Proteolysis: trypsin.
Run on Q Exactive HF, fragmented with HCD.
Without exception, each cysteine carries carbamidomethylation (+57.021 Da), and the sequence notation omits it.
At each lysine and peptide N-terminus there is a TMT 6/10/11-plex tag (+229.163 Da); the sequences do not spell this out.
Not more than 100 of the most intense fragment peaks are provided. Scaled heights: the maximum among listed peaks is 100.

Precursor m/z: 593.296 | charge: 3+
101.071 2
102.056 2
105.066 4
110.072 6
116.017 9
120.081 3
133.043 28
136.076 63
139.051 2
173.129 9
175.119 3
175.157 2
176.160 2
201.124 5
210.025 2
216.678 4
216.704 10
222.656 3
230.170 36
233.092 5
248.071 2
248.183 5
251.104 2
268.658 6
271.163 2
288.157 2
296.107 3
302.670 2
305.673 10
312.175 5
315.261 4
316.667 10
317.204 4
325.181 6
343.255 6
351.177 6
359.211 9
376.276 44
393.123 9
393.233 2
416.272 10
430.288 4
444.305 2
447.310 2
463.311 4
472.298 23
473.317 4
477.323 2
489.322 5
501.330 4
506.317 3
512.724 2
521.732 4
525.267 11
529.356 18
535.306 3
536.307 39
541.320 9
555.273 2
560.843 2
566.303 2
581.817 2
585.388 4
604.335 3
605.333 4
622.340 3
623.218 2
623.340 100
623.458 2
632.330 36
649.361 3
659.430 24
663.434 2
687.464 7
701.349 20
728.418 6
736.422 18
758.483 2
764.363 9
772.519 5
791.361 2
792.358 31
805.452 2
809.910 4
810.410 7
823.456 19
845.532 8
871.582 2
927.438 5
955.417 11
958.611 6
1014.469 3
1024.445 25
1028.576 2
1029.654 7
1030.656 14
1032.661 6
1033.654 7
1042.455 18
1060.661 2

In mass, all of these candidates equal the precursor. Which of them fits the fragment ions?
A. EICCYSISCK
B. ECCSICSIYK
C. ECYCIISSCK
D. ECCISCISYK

EICCYSISCK, option A.

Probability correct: 0.99
Fragment matches: 102.056: immonium E; 133.043: immonium C(cam); 136.076: immonium Y; 173.129: internal SI-CO; 201.124: internal SI; 230.170: cleaved tag; 233.092: internal YS-H2O; 248.071: internal SC; 251.104: internal YS; 268.658: y2^2+; 288.157: internal SIS; 312.175: y3^2+; 359.211: b1; 376.276: y1; 444.305: a2; 472.298: b2; 536.307: y2; 604.335: a3; 605.333: y3-H2O; 623.340: y3; 632.330: b3; 736.422: y4; 764.363: a4; 792.358: b4; 805.452: y5-H2O; 823.456: y5; 955.417: b5; 1024.445: b6-H2O; 1042.455: b6